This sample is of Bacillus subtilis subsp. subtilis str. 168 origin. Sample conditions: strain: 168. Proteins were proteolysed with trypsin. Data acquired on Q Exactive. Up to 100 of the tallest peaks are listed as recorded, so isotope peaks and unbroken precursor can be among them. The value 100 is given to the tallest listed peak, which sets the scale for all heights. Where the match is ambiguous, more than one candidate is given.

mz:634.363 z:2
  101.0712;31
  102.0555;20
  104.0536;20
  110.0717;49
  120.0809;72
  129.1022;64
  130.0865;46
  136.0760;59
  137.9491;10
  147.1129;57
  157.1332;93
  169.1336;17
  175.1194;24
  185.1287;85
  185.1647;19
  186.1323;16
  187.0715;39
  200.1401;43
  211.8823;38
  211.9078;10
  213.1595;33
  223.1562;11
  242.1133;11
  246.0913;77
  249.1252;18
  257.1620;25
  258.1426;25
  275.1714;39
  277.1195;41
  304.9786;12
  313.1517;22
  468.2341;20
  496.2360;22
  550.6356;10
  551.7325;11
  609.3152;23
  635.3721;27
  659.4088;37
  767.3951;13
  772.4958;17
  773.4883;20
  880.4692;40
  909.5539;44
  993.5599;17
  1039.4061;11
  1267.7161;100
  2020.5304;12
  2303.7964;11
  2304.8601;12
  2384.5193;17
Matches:
#1 MNIHISALIQK, 99%
Modifications: none
Chemical formula: C56H98N16O15S
Monoisotopic mass: 1266.7118 Da
Cleavages seen: 8 of 10
Measured neutral mass: 1266.711 Da
Order taken from the database: M1-N2, S6-A7
Peaks accounted for: 1267.7161: precursor, 246.0913: b2, 129.1022: y1-H2O, 147.1129: y1, 110.0717: immonium H, 130.0865: y1-NH3, 909.5539: y8, 880.4692: b8, 275.1714: y2, 659.4088: y6, 101.0712: immonium Q, 258.1426: y2-NH3, 257.1620: y2-H2O, 609.3152: b5, 496.2360: b4, 104.0536: immonium M, 772.4958: y7, 993.5599: b9, 767.3951: b7